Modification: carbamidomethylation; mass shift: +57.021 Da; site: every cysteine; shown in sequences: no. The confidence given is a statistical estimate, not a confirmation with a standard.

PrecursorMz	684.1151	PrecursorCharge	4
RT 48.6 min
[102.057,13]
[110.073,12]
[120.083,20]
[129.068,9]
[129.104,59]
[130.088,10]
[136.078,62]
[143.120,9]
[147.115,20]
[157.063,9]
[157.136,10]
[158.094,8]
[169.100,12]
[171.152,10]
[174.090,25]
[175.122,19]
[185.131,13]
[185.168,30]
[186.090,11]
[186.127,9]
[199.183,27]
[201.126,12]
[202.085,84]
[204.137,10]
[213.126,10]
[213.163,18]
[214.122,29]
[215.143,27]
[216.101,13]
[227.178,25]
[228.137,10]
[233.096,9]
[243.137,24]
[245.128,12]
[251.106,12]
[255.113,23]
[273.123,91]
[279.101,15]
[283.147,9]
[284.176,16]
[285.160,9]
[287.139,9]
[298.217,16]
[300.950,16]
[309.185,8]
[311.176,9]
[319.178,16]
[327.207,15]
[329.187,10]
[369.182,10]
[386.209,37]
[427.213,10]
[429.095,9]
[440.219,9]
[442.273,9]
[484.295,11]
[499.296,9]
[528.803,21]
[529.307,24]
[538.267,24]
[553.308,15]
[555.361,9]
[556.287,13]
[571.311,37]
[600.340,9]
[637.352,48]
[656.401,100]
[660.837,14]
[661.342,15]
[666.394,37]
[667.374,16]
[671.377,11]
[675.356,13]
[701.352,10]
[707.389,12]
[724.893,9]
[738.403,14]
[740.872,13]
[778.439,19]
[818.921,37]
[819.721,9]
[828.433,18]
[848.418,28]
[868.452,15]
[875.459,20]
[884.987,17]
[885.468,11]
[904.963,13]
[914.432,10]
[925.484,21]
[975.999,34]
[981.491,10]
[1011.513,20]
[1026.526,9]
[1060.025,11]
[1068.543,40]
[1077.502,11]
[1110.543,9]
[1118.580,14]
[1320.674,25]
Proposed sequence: NSAILVNATNVGMKPLENETPIHDR, 99%
PTMs: none; Elemental formula: C116H193N35O39S; Matched intensity: 39%; Source protein: Shikimate dehydrogenase (NADP(+)) (aroE, A0AAW8R6M0); Taxon: Carnobacterium divergens; Neutral mass: 2732.431 Da; Order taken from the database: N1-S2, T9-N10, G12-M13, P15-L16, N18-E19, P21-I22, H23-D24
Peak labels: [(175.122, "y1"), (427.213, "y3"), (637.352, "y5"), (319.178, "y5^2"), (738.403, "y6"), (981.491, "y8"), (1110.543, "y9"), (1320.674, "y11"), (660.837, "y11^2"), (724.893, "y12^2"), (818.921, "y14^2"), (868.452, "y15^2"), (975.999, "y17^2"), (1011.513, "y18^2"), (1068.543, "y19^2"), (202.085, "b2"), (273.123, "b3"), (386.209, "b4"), (499.296, "b5"), (707.389, "b14^2"), (158.094, "y1-17"), (1060.025, "y19-17^2"), (255.113, "b3-18"), (369.182, "b4-17"), (925.484, "b18-17^2"), (174.090, "a2"), (245.128, "a3"), (285.160, "int(VNA)"), (287.139, "int(NAT)"), (298.217, "int(AIL)"), (327.207, "int(LVN)"), (102.057, "immonium E"), (110.073, "immonium H"), (661.342, "y11^2 iso1")]

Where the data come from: Sample details: material: bacterial cells; medium: meat simulation medium; time: exponential growth phase. Cleaved with trypsin. The fragmentation method was HCD, and the measurements were made on Q Exactive HF-X.